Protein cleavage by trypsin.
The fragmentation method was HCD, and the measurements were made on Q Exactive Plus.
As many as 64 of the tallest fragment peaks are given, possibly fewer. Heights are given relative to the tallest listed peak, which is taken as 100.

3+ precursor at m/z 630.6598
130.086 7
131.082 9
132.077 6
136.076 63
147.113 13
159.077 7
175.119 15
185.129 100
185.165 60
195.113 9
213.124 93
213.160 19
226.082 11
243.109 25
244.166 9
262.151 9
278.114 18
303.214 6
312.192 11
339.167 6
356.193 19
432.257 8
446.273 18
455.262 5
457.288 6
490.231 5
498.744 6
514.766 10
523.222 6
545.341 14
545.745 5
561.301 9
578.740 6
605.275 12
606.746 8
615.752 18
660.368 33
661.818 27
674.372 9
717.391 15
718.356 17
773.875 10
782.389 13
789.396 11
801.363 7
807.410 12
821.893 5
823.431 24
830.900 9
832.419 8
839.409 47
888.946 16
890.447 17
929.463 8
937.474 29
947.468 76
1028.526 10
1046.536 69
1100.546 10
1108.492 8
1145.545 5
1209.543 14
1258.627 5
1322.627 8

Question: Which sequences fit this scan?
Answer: IVNQLLTEM(ox)DGVEERK
Reliability: 99%

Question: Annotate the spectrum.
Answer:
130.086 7 y1-NH3+
131.082 9 unknown
132.077 6 unknown
136.076 63 unknown
147.113 13 y1+
159.077 7 unknown
175.119 15 unknown
185.129 100 unknown
185.165 60 a2+
195.113 9 unknown
213.124 93 unknown
213.160 19 b2+
226.082 11 unknown
243.109 25 unknown
244.166 9 unknown
262.151 9 unknown
278.114 18 unknown
303.214 6 y2+
312.192 11 unknown
339.167 6 unknown
356.193 19 int NQL
432.257 8 y3+
446.273 18 unknown
455.262 5 b4+
457.288 6 unknown
490.231 5 y8++
498.744 6 unknown
514.766 10 unknown
523.222 6 unknown
545.341 14 unknown
545.745 5 y9-H2O++
561.301 9 y4+
578.740 6 unknown
605.275 12 y10++
606.746 8 unknown
615.752 18 unknown
660.368 33 y5+
661.818 27 y11++
674.372 9 unknown
717.391 15 y6+
718.356 17 y12++
773.875 10 y13-NH3++
782.389 13 y13++
789.396 11 unknown
801.363 7 unknown
807.410 12 y14-CH4SO++
821.893 5 unknown
823.431 24 unknown
830.900 9 y14-NH3++
832.419 8 y7+
839.409 47 y14++
888.946 16 y15++
890.447 17 unknown
929.463 8 unknown
937.474 29 unknown
947.468 76 unknown
1028.526 10 unknown
1046.536 69 unknown
1100.546 10 unknown
1108.492 8 y9+
1145.545 5 y10-CH4SO+
1209.543 14 y10+
1258.627 5 y11-CH4SO+
1322.627 8 y11+
Probably mixed in: SAYNYDVALSR, 2+, precursor 629.81. Ions: 159.077 -> b2+ | 175.119 -> y1+ | 262.151 -> y2+ | 446.273 -> y4+ | 545.341 -> y5+ | 823.431 -> y7+ | 937.474 -> y8+ | 1100.546 -> y9+